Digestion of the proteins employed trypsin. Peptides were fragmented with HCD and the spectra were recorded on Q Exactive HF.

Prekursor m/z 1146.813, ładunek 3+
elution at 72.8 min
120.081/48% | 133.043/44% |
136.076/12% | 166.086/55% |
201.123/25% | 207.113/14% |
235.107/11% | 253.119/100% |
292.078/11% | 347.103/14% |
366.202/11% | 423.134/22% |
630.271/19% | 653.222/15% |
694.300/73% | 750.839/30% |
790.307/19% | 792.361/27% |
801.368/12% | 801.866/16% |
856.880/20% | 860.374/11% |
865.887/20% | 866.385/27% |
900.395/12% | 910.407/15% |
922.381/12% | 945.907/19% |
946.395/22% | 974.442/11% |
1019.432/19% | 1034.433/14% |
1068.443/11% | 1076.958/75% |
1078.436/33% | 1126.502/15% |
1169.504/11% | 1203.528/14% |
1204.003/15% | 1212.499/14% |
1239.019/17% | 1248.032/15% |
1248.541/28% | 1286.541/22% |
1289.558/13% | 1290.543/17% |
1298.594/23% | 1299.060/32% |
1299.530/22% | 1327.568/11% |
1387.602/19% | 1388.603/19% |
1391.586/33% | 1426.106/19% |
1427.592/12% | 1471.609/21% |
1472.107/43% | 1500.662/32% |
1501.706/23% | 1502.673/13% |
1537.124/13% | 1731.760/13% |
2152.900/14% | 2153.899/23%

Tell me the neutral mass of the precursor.
Take the m/z, subtract 1.00728, multiply what remains by 3, and you get 3437.417 Da.

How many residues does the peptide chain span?
A total of 29 residues.

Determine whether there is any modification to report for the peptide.
Yes. Modification list: carbamidomethylation on C15 and carbamidomethylation on C25.

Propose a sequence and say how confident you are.
1) YEEHTIHNTFDITEC[+57.0215]FDPSSATGEC[+57.0215]MLSF 99%

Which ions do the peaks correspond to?
F immonium (120.08), C(cam) immonium (133.04), Y immonium (136.08), y1 (166.09), LS internal (201.12), y2-H2O (235.11), y2 (253.12), C[+57.0215]M internal (292.08), GEC[+57.0215] internal (347.10), y3 (366.20), C[+57.0215]FD internal (423.13), b11++ (694.30), b12++ (750.84), b13-H2O++ (792.36), b13++ (801.37), b13++ 13C (801.87), b14-H2O++ (856.88), b14++ (865.89), b14++ 13C (866.39), b7 (910.41), b15++ (945.91), b16++ (1019.43), b17-NH3++ (1068.44), b17++ (1076.96), b20-NH3++ (1204.00), b20++ (1212.50), b21-H2O++ (1239.02), b21++ (1248.03), b21++ 13C (1248.54), y12 (1286.54), b22-H2O++ (1289.56), b11 (1387.60), b11 13C (1388.60), b24++ (1391.59), b25++ (1471.61), b25++ 13C (1472.11), b12 (1500.66), b26++ (1537.12), b17 (2152.90), b17 13C (2153.90)